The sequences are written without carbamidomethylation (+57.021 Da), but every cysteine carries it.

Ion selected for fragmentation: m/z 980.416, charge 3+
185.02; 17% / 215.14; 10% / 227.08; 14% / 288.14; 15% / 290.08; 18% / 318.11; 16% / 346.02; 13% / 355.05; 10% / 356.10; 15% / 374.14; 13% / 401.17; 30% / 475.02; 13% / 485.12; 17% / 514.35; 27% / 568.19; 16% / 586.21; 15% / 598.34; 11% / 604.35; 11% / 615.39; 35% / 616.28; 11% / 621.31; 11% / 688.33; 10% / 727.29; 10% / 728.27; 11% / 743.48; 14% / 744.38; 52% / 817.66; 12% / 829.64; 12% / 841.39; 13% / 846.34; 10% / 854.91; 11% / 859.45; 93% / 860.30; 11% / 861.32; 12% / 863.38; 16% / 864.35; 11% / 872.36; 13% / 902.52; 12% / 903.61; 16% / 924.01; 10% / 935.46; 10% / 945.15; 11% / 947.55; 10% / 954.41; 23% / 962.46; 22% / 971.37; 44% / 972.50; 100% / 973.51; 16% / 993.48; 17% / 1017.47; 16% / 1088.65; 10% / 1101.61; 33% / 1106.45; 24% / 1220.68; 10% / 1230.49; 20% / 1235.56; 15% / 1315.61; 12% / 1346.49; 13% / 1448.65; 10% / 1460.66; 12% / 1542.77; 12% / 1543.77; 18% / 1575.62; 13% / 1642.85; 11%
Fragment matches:
185.02 → y1 +R[+10.0083]
401.17 → y3 +SE
514.35 → y4 +L
615.39 → y5 +T
744.38 → y6 +E
859.45 → y7 +D
972.50 → y8 +L
1101.61 → y9 +E
1230.49 → y10 +E
1460.66 → y12 +DD
1575.62 → y13 +D
993.48 → b9
1106.45 → b10 +L
1235.56 → b11 +E
598.34 → y5-NH3
841.39 → y7-H2O
954.41 → y8-H2O
355.05 → b4-H2O
846.34 → b8-H2O or b15-H2O++
616.28 → y5 13C
860.30 → y7 13C
973.51 → y8 13C
Rank 1: GDAEK[+8.0142]PEEELEEDDDEELDETLSER[+10.0083]
How sure: high
Theoretical neutral mass: 2938.2330 Da
Cleavages seen: 14 of 24
Neutral mass: 2938.226 Da

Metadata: The sample was taken from Homo sapiens. Recorded for this sample: strain: HEK293 Flp-In T-REx; material: whole cell lysate; medium: SILAC DMEM high glucose with 10% dialyzed FBS; time: 72 h after siRNA transfection; silac mix: TRABD siRNA versus non-targeting siRNA. The digest was prepared with trypsin. Mass spectrometer Orbitrap Ascend, fragmentation HCD. The fragment scans are low resolution (about ±0.5 m/z).